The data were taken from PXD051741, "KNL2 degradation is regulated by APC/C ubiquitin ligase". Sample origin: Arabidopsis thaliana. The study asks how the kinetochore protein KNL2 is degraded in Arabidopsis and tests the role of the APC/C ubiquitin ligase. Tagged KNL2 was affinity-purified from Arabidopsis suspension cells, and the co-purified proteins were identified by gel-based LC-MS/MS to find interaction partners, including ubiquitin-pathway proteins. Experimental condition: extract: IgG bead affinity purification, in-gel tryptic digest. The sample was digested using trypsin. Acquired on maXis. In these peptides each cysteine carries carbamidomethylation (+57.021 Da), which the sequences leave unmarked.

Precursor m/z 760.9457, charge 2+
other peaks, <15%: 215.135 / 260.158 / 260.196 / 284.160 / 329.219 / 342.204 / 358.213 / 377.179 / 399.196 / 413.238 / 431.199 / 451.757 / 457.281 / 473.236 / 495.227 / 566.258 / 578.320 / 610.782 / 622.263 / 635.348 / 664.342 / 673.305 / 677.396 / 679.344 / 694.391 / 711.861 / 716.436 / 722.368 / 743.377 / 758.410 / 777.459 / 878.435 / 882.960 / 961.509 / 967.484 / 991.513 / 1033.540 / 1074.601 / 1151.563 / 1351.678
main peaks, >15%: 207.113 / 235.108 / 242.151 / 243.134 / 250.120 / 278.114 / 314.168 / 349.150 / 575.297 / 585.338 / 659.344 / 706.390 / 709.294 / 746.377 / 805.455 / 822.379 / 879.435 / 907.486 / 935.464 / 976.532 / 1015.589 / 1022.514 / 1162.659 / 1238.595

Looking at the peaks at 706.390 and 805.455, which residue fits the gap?
The gap comes to 99.065. The residue that fits is valine (V), residue mass 99.068.

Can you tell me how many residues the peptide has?
It contains 14 residues.

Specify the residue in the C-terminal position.
Residue: leucine or isoleucine (L/I).

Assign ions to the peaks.
260.16 (y2+), 716.44 (y6+), 578.32 (b5+), 635.35 (b6+), 706.39 (b7+), 805.46 (b8+), 451.76 (b9++), 1015.59 (b10+), 1162.66 (b11+), 242.15 (y2-H2O+), 243.13 (y2-NH3+), 342.20 (y3-NH3+), 777.46 (a8+), 358.21 (int(PIF)), 457.28 (int(VPIF)), 585.34 (int(PIFVQ))

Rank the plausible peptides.
VVIEHGAVPIFVQL
Assignment confidence: 0.99

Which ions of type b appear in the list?
b5, b6, b7, b8, b9, b10 and b11.